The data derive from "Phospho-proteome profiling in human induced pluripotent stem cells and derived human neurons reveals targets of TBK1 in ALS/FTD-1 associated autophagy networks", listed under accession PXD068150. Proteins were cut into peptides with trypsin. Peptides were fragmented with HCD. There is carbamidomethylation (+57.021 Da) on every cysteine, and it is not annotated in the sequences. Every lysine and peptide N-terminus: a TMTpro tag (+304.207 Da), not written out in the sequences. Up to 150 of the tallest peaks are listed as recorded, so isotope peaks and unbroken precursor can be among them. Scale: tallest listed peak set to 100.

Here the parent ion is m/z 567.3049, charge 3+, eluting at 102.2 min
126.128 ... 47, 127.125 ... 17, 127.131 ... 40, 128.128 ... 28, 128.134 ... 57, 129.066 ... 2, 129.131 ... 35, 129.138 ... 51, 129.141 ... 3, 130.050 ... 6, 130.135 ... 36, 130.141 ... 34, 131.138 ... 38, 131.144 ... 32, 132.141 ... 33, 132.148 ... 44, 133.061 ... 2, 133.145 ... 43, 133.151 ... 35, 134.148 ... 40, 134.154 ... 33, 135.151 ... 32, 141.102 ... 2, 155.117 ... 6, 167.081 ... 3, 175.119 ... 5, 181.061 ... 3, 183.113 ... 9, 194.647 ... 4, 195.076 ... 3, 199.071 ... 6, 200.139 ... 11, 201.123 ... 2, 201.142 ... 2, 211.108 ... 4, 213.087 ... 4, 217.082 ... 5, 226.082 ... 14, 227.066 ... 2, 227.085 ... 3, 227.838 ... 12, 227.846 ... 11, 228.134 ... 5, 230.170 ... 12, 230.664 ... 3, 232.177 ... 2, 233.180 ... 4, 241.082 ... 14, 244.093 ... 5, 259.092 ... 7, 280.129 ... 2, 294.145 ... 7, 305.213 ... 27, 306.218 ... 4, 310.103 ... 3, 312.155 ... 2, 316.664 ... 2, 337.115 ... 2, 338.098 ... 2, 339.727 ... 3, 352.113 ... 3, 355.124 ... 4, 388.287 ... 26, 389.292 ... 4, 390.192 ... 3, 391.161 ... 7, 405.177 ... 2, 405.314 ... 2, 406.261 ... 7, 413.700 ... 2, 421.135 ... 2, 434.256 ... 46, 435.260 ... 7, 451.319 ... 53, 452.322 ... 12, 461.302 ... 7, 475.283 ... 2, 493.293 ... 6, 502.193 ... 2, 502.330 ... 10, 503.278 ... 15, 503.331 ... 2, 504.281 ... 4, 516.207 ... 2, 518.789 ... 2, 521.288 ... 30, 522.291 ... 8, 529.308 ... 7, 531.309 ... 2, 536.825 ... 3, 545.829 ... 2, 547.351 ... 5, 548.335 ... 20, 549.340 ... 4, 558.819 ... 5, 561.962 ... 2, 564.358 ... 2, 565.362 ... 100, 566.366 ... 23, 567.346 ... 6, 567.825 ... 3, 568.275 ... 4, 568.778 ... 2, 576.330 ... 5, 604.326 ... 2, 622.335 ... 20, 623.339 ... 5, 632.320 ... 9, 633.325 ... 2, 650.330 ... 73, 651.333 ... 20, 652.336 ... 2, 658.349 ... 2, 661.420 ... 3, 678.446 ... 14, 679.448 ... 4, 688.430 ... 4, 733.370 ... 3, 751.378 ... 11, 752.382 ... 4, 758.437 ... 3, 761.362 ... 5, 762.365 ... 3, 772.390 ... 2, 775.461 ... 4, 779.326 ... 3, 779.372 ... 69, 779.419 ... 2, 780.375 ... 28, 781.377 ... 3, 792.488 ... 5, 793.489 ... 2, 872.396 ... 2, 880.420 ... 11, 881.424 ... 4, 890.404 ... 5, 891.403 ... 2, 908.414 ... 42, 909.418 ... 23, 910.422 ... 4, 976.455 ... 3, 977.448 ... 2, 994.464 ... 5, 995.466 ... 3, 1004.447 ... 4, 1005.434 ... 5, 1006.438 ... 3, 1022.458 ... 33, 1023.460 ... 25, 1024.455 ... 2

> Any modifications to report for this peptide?
No modifications to list.

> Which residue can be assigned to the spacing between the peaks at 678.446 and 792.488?
They sit 114.042 apart, and that matches asparagine (N) (residue mass 114.043).

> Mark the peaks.
126.128 -> tag reporter, 127.125 -> tag reporter, 127.131 -> tag reporter, 128.128 -> tag reporter, 128.134 -> tag reporter, 129.131 -> tag reporter, 129.138 -> tag reporter, 129.141 -> tag reporter, 130.135 -> tag reporter, 130.141 -> tag reporter, 131.138 -> tag reporter, 131.144 -> tag reporter, 132.141 -> tag reporter, 132.148 -> tag reporter, 133.145 -> tag reporter, 133.151 -> tag reporter, 134.148 -> tag reporter, 134.154 -> tag reporter, 135.151 -> tag reporter, 199.071 -> int SE-H2O, 200.139 -> int NL-CO, 201.142 -> int NL-CO isotope, 217.082 -> int SE, 226.082 -> int EN-H2O, 227.085 -> int EN-H2O isotope, 228.134 -> int NL, 241.082 -> int EE-H2O, 244.093 -> int EN, 259.092 -> int EE, 305.213 -> tag ion, 306.218 -> tag ion isotope, 339.727 -> y3++, 406.261 -> a1, 434.256 -> b1, 435.260 -> b1 isotope, 451.319 -> y1, 452.322 -> y1 isotope, 493.293 -> a2, 503.278 -> b2-H2O, 504.281 -> b2-H2O isotope, 521.288 -> b2, 522.291 -> b2 isotope, 547.351 -> y2-H2O, 548.335 -> y2-NH3, 549.340 -> y2-NH3 isotope, 565.362 -> y2, 566.366 -> y2 isotope, 622.335 -> a3, 623.339 -> a3 isotope, 632.320 -> b3-H2O, 633.325 -> b3-H2O isotope, 650.330 -> b3, 651.333 -> b3 isotope, 652.336 -> b3 2nd isotope, 661.420 -> y3-NH3, 678.446 -> y3, 679.448 -> y3 isotope, 751.378 -> a4, 752.382 -> a4 isotope, 761.362 -> b4-H2O, 762.365 -> b4-H2O isotope, 775.461 -> y4-NH3, 779.372 -> b4, 780.375 -> b4 isotope, 781.377 -> b4 2nd isotope, 792.488 -> y4, 793.489 -> y4 isotope, 880.420 -> a5, 881.424 -> a5 isotope, 890.404 -> b5-H2O, 891.403 -> b5-H2O isotope, 908.414 -> b5, 909.418 -> b5 isotope, 910.422 -> b5 2nd isotope, 994.464 -> a6, 995.466 -> a6 isotope, 1004.447 -> b6-H2O, 1005.434 -> b6-NH3, 1006.438 -> b6-NH3 isotope, 1022.458 -> b6, 1023.460 -> b6 isotope, 1024.455 -> b6 2nd isotope

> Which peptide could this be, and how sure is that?
ESEEENLNK
Probability: 99%

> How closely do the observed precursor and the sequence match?
Theoretical m/z = 567.3047, thus error = +0.4 ppm.